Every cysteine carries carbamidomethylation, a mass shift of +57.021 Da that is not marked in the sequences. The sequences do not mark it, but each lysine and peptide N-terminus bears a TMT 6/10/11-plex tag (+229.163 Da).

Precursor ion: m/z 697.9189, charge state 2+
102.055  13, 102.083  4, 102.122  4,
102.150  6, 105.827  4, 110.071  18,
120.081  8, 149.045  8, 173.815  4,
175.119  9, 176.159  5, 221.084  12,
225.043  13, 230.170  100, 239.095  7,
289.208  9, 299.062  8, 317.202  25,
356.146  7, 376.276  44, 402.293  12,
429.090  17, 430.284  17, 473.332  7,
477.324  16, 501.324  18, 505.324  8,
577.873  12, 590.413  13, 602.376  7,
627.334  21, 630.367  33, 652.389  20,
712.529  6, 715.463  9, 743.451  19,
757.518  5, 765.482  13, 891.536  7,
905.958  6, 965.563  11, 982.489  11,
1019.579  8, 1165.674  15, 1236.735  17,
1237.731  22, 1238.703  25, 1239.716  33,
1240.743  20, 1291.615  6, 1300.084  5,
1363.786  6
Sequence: SLAELFEK - very high
Modified residues: only the fixed ones; Calculated mass: 1393.8223 Da; Precursor error: +0.7 ppm; Intensity explained: 45%; Backbone bonds with an ion: 7 of 7; Source protein: Acyl-CoA-binding domain-containing protein 6 (Acbd6, Q5RJK8); Protein's organism: Rattus norvegicus; Measured neutral mass: 1393.823 Da
Interpreted peaks:
| m/z | ion |
|---|---|
| 102.06 | imm. E |
| 120.08 | imm. F |
| 230.17 | whole tag |
| 289.21 | a1 |
| 317.20 | b1 |
| 376.28 | y1 |
| 402.29 | a2 |
| 430.28 | b2 |
| 473.33 | a3 |
| 501.32 | b3 |
| 505.32 | y2 |
| 602.38 | a4 |
| 630.37 | b4 |
| 652.39 | y3 |
| 743.45 | b5 |

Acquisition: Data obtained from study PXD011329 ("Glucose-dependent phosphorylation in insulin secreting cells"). Taxonomy: Rattus norvegicus. Sample details: strain: INS-1E; material: cell lysate; medium: Krebs-Ringer bicarbonate HEPES buffer; multiplexed conditions: high glucose 16.7 mM and low glucose 2.5 mM at 5, 30 and 60 min. The proteins underwent trypsin digestion. Acquired on LTQ Orbitrap Elite.